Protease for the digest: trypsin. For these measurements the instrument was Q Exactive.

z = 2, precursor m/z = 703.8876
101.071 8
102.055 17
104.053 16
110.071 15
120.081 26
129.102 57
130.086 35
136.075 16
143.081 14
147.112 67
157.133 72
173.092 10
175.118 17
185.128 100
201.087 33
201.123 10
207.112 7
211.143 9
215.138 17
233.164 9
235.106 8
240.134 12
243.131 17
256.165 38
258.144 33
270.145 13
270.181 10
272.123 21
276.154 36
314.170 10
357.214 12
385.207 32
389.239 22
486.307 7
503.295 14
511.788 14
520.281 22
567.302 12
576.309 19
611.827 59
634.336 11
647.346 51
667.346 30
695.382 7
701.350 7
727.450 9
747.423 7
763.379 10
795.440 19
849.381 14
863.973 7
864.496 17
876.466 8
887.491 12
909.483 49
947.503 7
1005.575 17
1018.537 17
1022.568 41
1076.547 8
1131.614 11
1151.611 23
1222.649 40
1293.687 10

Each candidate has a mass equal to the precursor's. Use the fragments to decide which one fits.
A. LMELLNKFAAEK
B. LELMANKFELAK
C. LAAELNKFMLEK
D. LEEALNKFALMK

C = LAAELNKFMLEK.

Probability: 99%
Matched peaks: [(185.128, "b2"), (157.133, "a2"), (147.112, "y1"), (611.827, "y10^2"), (129.102, "y1-H2O"), (647.346, "y11^2"), (909.483, "y7"), (1022.568, "y8"), (1222.649, "y10"), (256.165, "b3"), (276.154, "y2"), (130.086, "y1-NH3"), (201.087, "AE internal"), (258.144, "y2-H2O"), (385.207, "b4"), (667.346, "y5"), (120.081, "imm. F"), (1151.611, "y9"), (389.239, "y3"), (520.281, "y4"), (272.123, "AAE internal"), (795.440, "y6"), (576.309, "y9^2"), (215.138, "EL-CO internal"), (243.131, "EL internal"), (1018.537, "b9"), (102.055, "imm. E"), (104.053, "imm. M"), (503.295, "LNKF internal"), (143.081, "AA internal"), (511.788, "y8^2"), (567.302, "y9-H2O^2"), (357.214, "a4"), (887.491, "b8"), (1131.614, "b10"), (314.170, "AEL internal"), (1293.687, "y11"), (173.092, "AE-CO internal")]